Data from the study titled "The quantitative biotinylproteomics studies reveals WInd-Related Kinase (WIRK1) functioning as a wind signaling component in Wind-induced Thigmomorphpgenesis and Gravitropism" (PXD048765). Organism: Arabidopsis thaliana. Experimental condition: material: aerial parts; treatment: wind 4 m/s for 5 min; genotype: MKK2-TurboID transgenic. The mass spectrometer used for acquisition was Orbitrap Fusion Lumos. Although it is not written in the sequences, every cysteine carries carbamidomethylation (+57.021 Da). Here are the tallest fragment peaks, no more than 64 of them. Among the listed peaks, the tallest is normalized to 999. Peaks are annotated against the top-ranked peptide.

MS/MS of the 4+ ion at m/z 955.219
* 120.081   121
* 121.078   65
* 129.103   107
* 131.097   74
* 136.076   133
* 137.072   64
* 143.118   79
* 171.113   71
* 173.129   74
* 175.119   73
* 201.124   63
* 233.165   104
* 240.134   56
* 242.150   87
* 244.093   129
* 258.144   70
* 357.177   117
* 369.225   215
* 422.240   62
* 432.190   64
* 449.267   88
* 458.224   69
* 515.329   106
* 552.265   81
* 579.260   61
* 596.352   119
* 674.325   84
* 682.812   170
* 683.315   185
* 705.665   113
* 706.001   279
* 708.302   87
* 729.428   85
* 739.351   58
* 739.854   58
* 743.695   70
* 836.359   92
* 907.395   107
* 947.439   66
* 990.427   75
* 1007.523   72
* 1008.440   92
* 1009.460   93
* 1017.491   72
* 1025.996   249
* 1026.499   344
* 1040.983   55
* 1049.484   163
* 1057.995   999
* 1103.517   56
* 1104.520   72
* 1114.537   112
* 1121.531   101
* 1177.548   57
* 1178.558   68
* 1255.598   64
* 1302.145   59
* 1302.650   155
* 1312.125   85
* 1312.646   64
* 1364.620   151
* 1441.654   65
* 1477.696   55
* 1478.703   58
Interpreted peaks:
m/z 175.119: y1 +R
m/z 515.329: y4 +LVQ
m/z 729.428: y6 +VD
m/z 1007.523: y8 +YD
m/z 1255.598: y10 +TM[Oxidation]
m/z 1441.654: y12 +GE
m/z 1009.460: y17(2+)
m/z 1057.995: y18(2+) +P
m/z 705.665: y18(3+)
m/z 1114.537: y19(2+) +I
m/z 432.190: b4
m/z 579.260: b5 +F
m/z 708.302: b6 +E
m/z 836.359: b7 +Q
m/z 907.395: b8 +A
m/z 1008.440: b9 +T
m/z 1121.531: b10 +L
m/z 1364.620: b12 +QD
m/z 1477.696: b13 +L
m/z 1025.996: y18-64(2+)
m/z 1049.484: y18-17(2+)
m/z 240.134: b3-64
m/z 990.427: b9-18
m/z 1103.517: b10-18
m/z 1478.703: b26-18(2+)
m/z 129.103: a2
m/z 242.150: internal LQ
m/z 244.093: internal QD
m/z 357.177: internal LQD
m/z 458.224: internal TLQD
m/z 674.325: internal PGYNNK
m/z 120.081: F immonium
m/z 136.076: Y immonium
m/z 706.001: y18(3+) M+1
m/z 1026.499: y18-64(2+) M+1
m/z 1104.520: b10-18 M+1
First choice: VGM[Oxidation]QFEQATLQDLLIPGYNNKGETM[Oxidation]YDVDLVQR
Match probability: 0.99
Runners-up: none close
Modifications: oxidation on M3 and oxidation on M25; Chemical formula: C166H261N43O56S2; Calculated mass: 3816.8339 Da; Explained intensity: 66%; Bonds covered: 18 of 32; Protein match: Root phototropism protein 3 (RPT3, Q9FMF5); Position in protein: 420-452